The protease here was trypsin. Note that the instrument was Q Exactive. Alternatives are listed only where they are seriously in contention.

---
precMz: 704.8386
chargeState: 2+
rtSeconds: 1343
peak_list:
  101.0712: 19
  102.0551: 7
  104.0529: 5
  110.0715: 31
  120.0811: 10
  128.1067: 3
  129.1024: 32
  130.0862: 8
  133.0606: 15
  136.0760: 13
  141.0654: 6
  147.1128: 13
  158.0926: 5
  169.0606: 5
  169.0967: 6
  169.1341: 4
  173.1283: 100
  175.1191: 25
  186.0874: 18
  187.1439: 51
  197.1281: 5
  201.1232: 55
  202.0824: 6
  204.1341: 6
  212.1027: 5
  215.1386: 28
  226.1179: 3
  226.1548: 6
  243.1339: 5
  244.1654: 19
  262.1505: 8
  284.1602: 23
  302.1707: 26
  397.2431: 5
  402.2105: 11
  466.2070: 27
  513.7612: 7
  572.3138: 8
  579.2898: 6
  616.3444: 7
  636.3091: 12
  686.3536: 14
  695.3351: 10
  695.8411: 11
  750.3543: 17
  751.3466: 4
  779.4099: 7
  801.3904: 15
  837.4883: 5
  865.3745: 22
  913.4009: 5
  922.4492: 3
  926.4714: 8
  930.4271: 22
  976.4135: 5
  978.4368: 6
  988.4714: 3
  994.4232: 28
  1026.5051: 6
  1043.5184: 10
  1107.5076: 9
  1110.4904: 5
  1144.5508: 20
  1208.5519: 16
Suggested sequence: TVTLEDNGIGM(+15.99)SR (prob. 0.99)
Mods: oxidation on M11; Calculated monoisotopic mass: 1407.6664 Da; Error: -2.7 ppm; Share of listed intensity explained: 62%; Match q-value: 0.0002; Precursor neutral mass: 1407.663 Da
Ions assigned: E immonium (102.0551) | M immonium (104.0529) | y1-NH3 (158.0926) | a2 (173.1283) | y1 (175.1191) | int(TL-CO) (187.1439) | int(TL-H2O) (197.1281) | b2 (201.1232) | int(TL) (215.1386) | int(LE) (243.1339) | y2 (262.1505) | b3-H2O (284.1602) | b3 (302.1707) | b4-H2O (397.2431) | y4-CH4SO (402.2105) | y4 (466.2070) | y6-CH4SO (572.3138) | y5 (579.2898) | y6 (636.3091) | y7-CH4SO (686.3536) | y7 (750.3543) | y8 (865.3745) | y9-CH4SO (930.4271) | y9-H2O (976.4135) | y9 (994.4232) | y10 (1107.5076) | y11-CH4SO (1144.5508) | y11 (1208.5519)